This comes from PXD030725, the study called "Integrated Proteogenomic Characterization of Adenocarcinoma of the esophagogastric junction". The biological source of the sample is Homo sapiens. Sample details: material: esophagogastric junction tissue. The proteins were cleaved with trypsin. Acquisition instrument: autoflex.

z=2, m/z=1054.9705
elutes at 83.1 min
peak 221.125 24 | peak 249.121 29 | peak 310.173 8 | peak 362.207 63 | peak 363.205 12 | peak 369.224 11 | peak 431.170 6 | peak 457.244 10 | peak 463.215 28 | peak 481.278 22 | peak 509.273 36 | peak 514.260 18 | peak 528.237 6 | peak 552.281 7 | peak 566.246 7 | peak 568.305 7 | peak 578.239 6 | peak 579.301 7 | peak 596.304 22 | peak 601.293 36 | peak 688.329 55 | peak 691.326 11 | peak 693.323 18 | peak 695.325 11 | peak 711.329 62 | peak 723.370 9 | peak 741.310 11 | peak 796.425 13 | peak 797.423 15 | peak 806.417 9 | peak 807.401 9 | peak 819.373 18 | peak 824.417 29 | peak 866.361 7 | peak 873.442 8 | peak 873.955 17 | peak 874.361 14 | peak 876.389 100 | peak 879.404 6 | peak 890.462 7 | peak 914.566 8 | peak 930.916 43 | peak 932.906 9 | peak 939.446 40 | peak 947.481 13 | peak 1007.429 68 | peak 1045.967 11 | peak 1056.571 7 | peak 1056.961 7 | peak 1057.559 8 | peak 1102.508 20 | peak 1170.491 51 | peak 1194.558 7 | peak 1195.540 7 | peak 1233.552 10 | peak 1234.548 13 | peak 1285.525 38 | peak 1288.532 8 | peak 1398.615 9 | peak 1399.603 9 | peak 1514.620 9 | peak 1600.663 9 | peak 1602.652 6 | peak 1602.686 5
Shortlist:
1. TFIFSDLDYMGMSSGFYK | 99%
Modifications: none | Calculated monoisotopic mass: 2107.9271 Da | Mass error: -0.3 ppm | Matched intensity: 77% | Bonds covered: 15 of 17 | Organism: Homo sapiens | Residues the ladder does not order: T1-F2, Y17-K18
Fragment annotation:
mz,ion
221.125,a_2
249.121,b_2
310.173,y_2
362.207,b_3
457.244,y_3
463.215,int IFSD
481.278,a_4
509.273,b_4
514.260,y_4
596.304,b_5
601.293,y_5
688.329,y_6
693.323,b_6-H2O
711.329,b_6
796.425,a_7
806.417,b_7-H2O
819.373,y_7
824.417,b_7
874.361,y_15^2
876.389,y_8
930.916,y_16^2
939.446,b_8
1007.429,y_9
1045.967,precursor-H2O^2
1102.508,b_9
1170.491,y_10
1233.552,b_10
1234.548,b_10 13C
1285.525,y_11
1398.615,y_12
1600.663,y_14